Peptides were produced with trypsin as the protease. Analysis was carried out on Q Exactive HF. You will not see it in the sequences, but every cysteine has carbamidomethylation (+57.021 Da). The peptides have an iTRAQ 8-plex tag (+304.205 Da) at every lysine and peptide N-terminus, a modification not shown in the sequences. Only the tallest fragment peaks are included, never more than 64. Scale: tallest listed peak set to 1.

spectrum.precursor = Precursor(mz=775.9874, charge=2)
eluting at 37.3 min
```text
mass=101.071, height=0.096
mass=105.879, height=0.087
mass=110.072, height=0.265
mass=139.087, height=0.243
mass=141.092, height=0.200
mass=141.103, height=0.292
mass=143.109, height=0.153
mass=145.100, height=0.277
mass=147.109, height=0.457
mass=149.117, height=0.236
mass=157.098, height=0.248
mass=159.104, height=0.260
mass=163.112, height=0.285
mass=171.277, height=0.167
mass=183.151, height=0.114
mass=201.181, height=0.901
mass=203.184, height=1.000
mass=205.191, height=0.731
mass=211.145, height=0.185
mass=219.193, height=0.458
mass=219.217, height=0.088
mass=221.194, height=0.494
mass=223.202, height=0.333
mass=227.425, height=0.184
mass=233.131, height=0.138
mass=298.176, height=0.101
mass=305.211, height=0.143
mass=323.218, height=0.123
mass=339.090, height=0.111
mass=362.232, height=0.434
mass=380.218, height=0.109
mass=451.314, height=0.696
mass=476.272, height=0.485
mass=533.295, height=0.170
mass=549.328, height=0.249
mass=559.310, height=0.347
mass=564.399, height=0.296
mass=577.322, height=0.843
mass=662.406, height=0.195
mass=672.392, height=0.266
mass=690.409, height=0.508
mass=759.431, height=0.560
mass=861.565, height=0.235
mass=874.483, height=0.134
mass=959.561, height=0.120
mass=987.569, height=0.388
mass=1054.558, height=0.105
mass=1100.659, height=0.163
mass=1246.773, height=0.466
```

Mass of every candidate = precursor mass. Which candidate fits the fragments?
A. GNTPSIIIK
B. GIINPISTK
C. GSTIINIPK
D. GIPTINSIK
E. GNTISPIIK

E
b and y ions matched in the spectrum: 8 for A, 3 for B, 3 for C, 5 for D and 10 for E.

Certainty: 0.99
Identified fragments: 298.176 = ISP internal, 305.211 = intact tag, 362.232 = b1, 451.314 = y1, 476.272 = b2, 549.328 = a3, 559.310 = b3-H2O, 564.399 = y2, 577.322 = b3, 662.406 = a4, 672.392 = b4-H2O, 690.409 = b4, 759.431 = b5-H2O, 861.565 = y5, 874.483 = b6, 987.569 = b7, 1100.659 = b8